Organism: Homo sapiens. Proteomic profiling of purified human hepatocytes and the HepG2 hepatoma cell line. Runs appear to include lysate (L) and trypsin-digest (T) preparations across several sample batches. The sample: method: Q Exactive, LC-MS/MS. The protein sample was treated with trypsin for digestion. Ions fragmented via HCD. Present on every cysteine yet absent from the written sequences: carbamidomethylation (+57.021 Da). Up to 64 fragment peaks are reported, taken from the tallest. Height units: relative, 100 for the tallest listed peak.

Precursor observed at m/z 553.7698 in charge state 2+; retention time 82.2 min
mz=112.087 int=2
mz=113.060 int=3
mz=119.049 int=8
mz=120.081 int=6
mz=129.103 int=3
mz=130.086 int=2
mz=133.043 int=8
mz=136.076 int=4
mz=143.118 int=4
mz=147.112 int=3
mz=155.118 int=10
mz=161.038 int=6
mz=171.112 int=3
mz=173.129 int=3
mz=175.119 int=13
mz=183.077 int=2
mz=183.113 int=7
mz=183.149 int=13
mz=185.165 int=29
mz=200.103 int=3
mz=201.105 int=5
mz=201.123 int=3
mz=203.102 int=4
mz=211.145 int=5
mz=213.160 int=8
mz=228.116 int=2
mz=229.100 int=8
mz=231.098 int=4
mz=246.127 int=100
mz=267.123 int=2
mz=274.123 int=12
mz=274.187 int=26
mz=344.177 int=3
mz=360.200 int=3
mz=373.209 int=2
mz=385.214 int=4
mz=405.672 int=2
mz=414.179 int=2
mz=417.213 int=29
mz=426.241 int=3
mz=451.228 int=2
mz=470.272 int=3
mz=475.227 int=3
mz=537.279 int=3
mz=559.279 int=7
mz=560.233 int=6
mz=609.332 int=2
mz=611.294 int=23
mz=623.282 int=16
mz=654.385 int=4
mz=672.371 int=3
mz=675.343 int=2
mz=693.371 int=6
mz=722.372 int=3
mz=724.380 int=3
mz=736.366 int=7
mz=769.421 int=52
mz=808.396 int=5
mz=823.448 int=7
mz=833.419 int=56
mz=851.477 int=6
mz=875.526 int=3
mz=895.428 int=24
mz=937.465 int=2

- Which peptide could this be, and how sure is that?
  CLPLSM(ox)DVR
Assignment confidence: near certain, 99%
Not ruled out: n/a

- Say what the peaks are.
  112.087 -> R-17 immonium, 133.043 -> a1, 173.129 -> int LS-28, 175.119 -> y1, 183.113 -> int LS-18, 183.149 -> int LP-28, 201.123 -> int LS, 211.145 -> int LP, 246.127 -> a2, 274.123 -> b2, 274.187 -> y2, 385.214 -> y7-64^2, 417.213 -> y7^2, 623.282 -> y5, 672.371 -> y6-64, 736.366 -> y6, 769.421 -> y7-64, 833.419 -> y7

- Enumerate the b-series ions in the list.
  b2.

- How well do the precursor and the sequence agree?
  Calc. m/z 553.7703, error -0.9 ppm.